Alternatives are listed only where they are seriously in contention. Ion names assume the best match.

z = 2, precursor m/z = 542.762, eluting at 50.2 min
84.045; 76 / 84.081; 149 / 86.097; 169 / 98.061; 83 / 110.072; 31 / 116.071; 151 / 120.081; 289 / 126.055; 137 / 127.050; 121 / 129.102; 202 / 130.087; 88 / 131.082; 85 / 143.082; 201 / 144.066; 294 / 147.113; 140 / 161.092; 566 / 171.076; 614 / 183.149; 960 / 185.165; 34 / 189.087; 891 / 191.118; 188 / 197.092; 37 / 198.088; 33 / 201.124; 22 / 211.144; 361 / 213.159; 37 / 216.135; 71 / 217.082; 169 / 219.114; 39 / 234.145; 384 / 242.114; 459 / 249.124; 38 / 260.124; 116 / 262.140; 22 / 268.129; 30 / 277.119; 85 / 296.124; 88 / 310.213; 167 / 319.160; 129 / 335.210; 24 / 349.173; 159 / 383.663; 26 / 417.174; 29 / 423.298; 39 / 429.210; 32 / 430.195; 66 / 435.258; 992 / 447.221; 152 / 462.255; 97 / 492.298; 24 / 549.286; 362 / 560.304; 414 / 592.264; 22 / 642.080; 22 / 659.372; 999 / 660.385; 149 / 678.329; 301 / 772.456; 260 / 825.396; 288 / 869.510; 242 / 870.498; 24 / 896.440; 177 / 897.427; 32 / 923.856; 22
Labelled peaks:
147.113	y(1) +K
234.145	y(2) +S
349.173	y(3) +D
462.255	y(4) +L
549.286	y(5) +S
678.329	y(6) +E
825.396	y(7) +F
896.440	y(8) +A
189.087	b(2) +TS
260.124	b(3) +A
129.102	y(1)-H2O
130.087	y(1)-NH3
216.135	y(2)-H2O
171.076	b(2)-H2O
242.114	b(3)-H2O
161.092	a(2)
191.118	internal AF-CO
201.124	internal SL
219.114	internal AF
249.124	internal FE-CO
277.119	internal FE
84.045	immonium E-H2O
84.081	immonium K-NH3
86.097	immonium L/I
120.081	immonium F
Candidates:
* TSAFESLDSK - 0.99
Modifications: none
Chemical formula: C46H73N11O19
Calculated monoisotopic mass: 1083.5084 Da
Backbone bonds with an ion: 8 of 9
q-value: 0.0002
Source protein: Glycine--tRNA ligase beta subunit (glyS, A0A1A9HF59)
Location: 647-656
Taxon: Helicobacter pylori
Precursor neutral mass: 1083.509 Da
Likely interfering peptide: DTPIVLQGDK/2 at m/z 543.30, with b(2) 217.082, y(2) 262.140, y(3) 319.160, y(4) 447.221, y(5) 560.304, y(6) 659.372, y(7) 772.456, y(8) 869.510

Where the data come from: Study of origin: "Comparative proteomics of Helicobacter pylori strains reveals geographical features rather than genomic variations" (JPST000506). Sample details: organism: Helicobacter pylori. The digesting enzyme was trypsin.